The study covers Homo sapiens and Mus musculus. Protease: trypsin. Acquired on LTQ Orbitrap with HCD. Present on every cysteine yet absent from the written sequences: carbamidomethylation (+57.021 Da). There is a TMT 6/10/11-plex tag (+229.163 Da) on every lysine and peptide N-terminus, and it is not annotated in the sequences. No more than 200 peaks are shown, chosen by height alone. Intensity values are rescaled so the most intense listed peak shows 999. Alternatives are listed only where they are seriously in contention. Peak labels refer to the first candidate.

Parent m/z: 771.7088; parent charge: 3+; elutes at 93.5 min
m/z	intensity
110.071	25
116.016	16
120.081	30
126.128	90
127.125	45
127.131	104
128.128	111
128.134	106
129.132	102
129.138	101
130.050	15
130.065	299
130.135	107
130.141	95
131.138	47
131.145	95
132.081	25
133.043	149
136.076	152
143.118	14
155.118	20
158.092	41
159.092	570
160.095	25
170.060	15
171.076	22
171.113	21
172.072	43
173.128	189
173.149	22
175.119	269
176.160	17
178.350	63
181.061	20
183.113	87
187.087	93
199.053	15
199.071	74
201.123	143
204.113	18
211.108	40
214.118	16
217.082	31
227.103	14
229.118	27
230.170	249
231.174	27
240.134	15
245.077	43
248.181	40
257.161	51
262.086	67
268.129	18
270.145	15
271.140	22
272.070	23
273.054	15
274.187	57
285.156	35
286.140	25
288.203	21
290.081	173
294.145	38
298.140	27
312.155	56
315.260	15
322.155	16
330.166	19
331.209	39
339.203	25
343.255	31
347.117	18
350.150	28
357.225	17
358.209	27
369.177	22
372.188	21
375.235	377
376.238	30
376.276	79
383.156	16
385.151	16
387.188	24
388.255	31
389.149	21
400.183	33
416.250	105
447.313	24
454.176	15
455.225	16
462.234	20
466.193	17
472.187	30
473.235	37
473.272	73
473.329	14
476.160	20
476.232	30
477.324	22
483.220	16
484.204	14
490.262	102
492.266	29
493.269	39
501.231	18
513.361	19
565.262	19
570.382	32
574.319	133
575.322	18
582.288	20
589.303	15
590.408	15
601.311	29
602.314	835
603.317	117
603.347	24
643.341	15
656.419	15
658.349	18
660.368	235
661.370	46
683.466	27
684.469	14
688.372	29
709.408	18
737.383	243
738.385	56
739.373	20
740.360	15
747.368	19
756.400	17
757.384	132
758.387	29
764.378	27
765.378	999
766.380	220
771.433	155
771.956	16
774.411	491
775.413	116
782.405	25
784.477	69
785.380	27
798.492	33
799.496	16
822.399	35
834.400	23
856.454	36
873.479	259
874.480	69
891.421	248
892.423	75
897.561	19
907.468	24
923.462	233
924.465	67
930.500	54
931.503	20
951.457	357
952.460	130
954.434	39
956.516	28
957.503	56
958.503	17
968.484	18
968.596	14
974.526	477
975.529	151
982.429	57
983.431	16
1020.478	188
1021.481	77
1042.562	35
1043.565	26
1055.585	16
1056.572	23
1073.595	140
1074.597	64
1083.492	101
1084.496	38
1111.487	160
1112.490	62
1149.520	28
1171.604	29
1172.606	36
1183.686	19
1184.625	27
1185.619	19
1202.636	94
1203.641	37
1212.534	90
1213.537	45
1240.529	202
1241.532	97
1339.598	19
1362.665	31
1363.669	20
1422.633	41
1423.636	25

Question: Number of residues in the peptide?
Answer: Its length is 17 residues.

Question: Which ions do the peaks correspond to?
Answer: 126.128 -> tag reporter, 127.125 -> tag reporter, 127.131 -> tag reporter, 128.128 -> tag reporter, 128.134 -> tag reporter, 129.132 -> tag reporter, 129.138 -> tag reporter, 130.135 -> tag reporter, 130.141 -> tag reporter, 131.138 -> tag reporter, 131.145 -> tag reporter, 133.043 -> imm. C(cam), 136.076 -> imm. Y, 143.118 -> int. GL-CO, 158.092 -> y1-NH3+, 159.092 -> imm. W, 160.095 -> imm. W 13C, 171.113 -> int. GL, 172.072 -> int. NG, 173.128 -> int. VT-CO, 175.119 -> y1+, 183.113 -> int. VT-H2O, 199.071 -> int. DT-H2O, 201.123 -> int. VT, 211.108 -> int. EV-H2O, 214.118 -> int. VN, 217.082 -> int. DT, 229.118 -> int. EV, 230.170 -> cleaved tag, 231.174 -> cleaved tag 13C, 257.161 -> y2-NH3+, 262.086 -> int. CE-CO, 271.140 -> int. VNG, 272.070 -> int. CE-H2O, 274.187 -> y2+, 285.156 -> int. NGL, 286.140 -> int. GLD, 290.081 -> int. CE, 312.155 -> int. EVT-H2O, 322.155 -> int. YW-CO, 330.166 -> int. EVT, 347.117 -> int. WC, 350.150 -> int. YW, 357.225 -> y3-H2O+, 358.209 -> y3-NH3+, 372.188 -> int. TVNG, 375.235 -> y3+, 376.238 -> y3+ 13C, 387.188 -> int. GLDT, 388.255 -> a1+, 389.149 -> int. CEV, 400.183 -> int. NGLD, 416.250 -> b1+, 473.235 -> y4-NH3+, 473.272 -> b2+, 476.160 -> int. WCE, 490.262 -> y4+, 574.319 -> a3+, 575.322 -> a3+ 13C, 602.314 -> b3+, 603.317 -> b3+ 13C, 603.347 -> y5+, 643.341 -> y6-NH3+, 660.368 -> y6+, 661.370 -> y6+ 13C, 737.383 -> a4+, 738.385 -> a4+ 13C, 747.368 -> b4-H2O+, 756.400 -> y7-H2O+, 757.384 -> y7-NH3+, 758.387 -> y7-NH3+ 13C, 765.378 -> b4+, 766.380 -> b4+ 13C, 774.411 -> y7+, 775.413 -> y7+ 13C, 856.454 -> y8-NH3+, 873.479 -> y8+, 874.480 -> y8+ 13C, 923.462 -> a5+, 924.465 -> a5+ 13C, 951.457 -> b5+, 952.460 -> b5+ 13C, 956.516 -> y9-H2O+, 957.503 -> y9-NH3+, 958.503 -> y9-NH3+ 13C, 974.526 -> y9+, 975.529 -> y9+ 13C, 1055.585 -> y10-H2O+, 1056.572 -> y10-NH3+, 1073.595 -> y10+, 1074.597 -> y10+ 13C, 1083.492 -> a6+, 1084.496 -> a6+ 13C, 1111.487 -> b6+, 1112.490 -> b6+ 13C, 1184.625 -> y11-H2O+, 1185.619 -> y11-H2O+ 13C, 1202.636 -> y11+, 1203.641 -> y11+ 13C, 1212.534 -> a7+, 1213.537 -> a7+ 13C, 1240.529 -> b7+, 1241.532 -> b7+ 13C, 1339.598 -> b8+, 1362.665 -> y12+, 1363.669 -> y12+ 13C, 1422.633 -> b9-H2O+, 1423.636 -> b9-H2O+ 13C

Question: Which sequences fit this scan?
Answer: WGEYWCEVTVNGLDTVR (confidence 99%)

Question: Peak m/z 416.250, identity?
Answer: m/z 416.250 is due to b1+, that is, the first residue (W), charge 1+.

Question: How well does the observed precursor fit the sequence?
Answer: The error is -2.3 ppm relative to the theoretical m/z of 771.7106.